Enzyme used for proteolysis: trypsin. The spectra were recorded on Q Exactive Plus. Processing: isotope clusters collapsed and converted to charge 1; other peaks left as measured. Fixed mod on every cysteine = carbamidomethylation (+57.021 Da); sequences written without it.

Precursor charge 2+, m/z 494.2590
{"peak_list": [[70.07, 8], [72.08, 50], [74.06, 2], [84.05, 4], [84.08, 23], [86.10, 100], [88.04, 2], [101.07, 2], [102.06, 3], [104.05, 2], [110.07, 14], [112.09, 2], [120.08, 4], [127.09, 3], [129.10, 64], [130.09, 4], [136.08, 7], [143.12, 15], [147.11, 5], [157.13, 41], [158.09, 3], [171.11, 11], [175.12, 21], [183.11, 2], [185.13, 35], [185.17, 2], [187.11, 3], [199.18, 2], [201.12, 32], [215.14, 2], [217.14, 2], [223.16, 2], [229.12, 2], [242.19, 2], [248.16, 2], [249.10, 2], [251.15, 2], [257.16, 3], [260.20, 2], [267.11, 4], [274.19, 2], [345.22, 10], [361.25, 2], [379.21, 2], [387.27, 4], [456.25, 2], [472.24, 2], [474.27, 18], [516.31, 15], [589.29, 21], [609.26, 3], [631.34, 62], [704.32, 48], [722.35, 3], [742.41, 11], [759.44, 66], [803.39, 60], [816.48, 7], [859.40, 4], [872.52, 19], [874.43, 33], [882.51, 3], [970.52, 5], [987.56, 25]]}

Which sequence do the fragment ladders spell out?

Precursor m/z 494.2590, charge 2+, neutral mass 986.503 Da.

y series | from C-terminus | start H2O + H+ (19.018):
y1 175.12: +156.10 = R
y3 345.22: +170.10 = possibly A + V, or G + L/I (order not shown)
y4 474.27: +129.05 = E
y5 589.29: +115.02 = D
y6 704.32: +115.03 = D
y7 803.39: +99.07 = V
y8 874.43: +71.04 = A
From: last y ion; to: whole peptide (MH+); difference: 113.08 = L/I

Together the steps give LAVDDE(170.10 Da)R, with each open stretch written as its mass. Each L may be isoleucine.

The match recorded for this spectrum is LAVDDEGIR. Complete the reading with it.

- GI: calculated 170.106, observed 170.10
Whole peptide: calculated 986.503 Da, measured 986.503.

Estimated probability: 0.99
Annotated peaks:
y1 +R: 175.12
y3 +GI: 345.22
y4 +E: 474.27
y5 +D: 589.29
y6 +D: 704.32
y7 +V: 803.39
y8 +A: 874.43
b2 +LA: 185.13
y1-NH3: 158.09
y4-H2O: 456.25
a2: 157.13
internal-AV-CO: 143.12
internal-AV: 171.11
imm. V: 72.08
imm. E-H2O: 84.05
imm. L/I: 86.10
imm. D: 88.04
imm. E: 102.06
imm. R-NH3: 112.09